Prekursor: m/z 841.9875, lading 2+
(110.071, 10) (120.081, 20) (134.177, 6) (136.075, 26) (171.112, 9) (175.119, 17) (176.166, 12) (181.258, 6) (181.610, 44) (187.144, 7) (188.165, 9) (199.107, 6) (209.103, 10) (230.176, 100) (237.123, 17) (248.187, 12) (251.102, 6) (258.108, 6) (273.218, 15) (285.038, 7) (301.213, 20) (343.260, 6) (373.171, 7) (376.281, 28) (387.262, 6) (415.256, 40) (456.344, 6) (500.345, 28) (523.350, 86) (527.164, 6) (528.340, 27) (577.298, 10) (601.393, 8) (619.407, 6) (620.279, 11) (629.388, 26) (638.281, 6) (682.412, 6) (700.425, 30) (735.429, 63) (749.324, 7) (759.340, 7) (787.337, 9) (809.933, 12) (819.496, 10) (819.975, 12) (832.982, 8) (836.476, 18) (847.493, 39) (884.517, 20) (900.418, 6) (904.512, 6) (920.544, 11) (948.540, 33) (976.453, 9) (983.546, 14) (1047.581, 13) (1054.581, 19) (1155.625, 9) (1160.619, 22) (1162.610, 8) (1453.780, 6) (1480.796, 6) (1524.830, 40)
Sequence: [TMT6plex]-ANLTAFTPDFK[TMT6plex]
How sure: 99%
Modified residues: a TMT 6/10/11-plex tag on the N-terminus and a TMT 6/10/11-plex tag on K11
Chemical formula: C73[13C]8H125N15[15N]2O21
Calculated monoisotopic mass: 1681.9445 Da
Matched intensity: 54%
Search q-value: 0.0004
Source protein: N-acetylglucosamine-6-phosphate deacetylase (nagA, P0AF19)
Residues: 358-368
Protein's organism: Escherichia coli
Precursor neutral mass: 1681.960 Da
Identified fragments:
| m/z | ion |
|---|---|
| 120.081 | imm. F |
| 171.112 | int(TP-CO) |
| 199.107 | int(TP) |
| 273.218 | a1 |
| 301.213 | b1 |
| 376.281 | y1 |
| 387.262 | a2 |
| 415.256 | b2 |
| 500.345 | a3 |
| 523.350 | y2 |
| 528.340 | b3 |
| 601.393 | a4 |
| 629.388 | b4 |
| 682.412 | b5-H2O |
| 700.425 | b5 |
| 735.429 | y4 |
| 819.496 | a6 |
| 832.982 | prec-H2O++ |
| 836.476 | y5 |
| 847.493 | b6 |
| 920.544 | a7 |
| 948.540 | b7 |
| 983.546 | y6 |
| 1054.581 | y7 |
| 1155.625 | y8 |
| 1160.619 | b9 |

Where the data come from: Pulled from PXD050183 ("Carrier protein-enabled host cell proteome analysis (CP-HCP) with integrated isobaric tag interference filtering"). Species: Escherichia coli. Conditions of this sample: strain: DH5-alpha; material: cell lysate digest; medium: LB broth. Proteins were proteolysed with trypsin. The fragmentation method was HCD, and the measurements were made on Orbitrap Fusion.